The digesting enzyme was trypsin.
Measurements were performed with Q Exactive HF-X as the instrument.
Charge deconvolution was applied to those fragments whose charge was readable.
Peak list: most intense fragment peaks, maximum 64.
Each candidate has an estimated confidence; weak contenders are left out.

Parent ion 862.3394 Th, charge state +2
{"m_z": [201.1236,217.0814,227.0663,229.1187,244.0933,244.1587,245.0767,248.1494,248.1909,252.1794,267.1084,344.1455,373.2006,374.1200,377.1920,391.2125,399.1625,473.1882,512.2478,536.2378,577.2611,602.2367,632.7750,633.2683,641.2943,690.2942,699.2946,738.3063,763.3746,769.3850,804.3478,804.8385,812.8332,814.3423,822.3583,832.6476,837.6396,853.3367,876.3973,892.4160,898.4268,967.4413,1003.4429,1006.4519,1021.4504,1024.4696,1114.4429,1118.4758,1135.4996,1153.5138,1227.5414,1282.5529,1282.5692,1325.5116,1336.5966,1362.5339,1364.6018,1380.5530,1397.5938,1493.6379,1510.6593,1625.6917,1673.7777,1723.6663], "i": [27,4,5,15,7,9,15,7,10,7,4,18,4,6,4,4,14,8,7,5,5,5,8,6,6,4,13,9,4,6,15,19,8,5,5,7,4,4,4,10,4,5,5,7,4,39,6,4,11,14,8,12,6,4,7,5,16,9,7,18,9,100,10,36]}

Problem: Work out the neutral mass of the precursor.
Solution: M = (m/z − 1.00728) × 2 = 1722.664 Da.

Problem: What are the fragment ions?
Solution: 201.1236 = a2+ | 229.1187 = b2+ | 244.0933 = y2-H2O+ | 245.0767 = y2-NH3+ | 267.1084 = int. HE | 344.1455 = b3+ | 374.1200 = int. DEE | 399.1625 = y3+ | 473.1882 = b4+ | 512.2478 = y4+ | 577.2611 = y10-H3PO4++ | 602.2367 = b5+ | 641.2943 = y5+ | 699.2946 = y12-H3PO4++ | 769.3850 = y6+ | 853.3367 = p-H2O++ | 898.4268 = y7+ | 967.4413 = y8-H3PO4+ | 1024.4696 = y9-H3PO4+ | 1153.5138 = y10-H3PO4+ | 1227.5414 = b11-H3PO4+ | 1282.5529 = y11-H3PO4+ | 1325.5116 = b11+ | 1362.5339 = y11-H2O+ | 1364.6018 = b12-H3PO4+ | 1397.5938 = y12-H3PO4+ | 1493.6379 = b13-H3PO4+ | 1510.6593 = y13-H3PO4+ | 1723.6663 = p+

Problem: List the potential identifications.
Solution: DLDEEGS(ph)EKELHEN (0.99)

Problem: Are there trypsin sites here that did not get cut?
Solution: No cut occurred after K9, so the count is 1.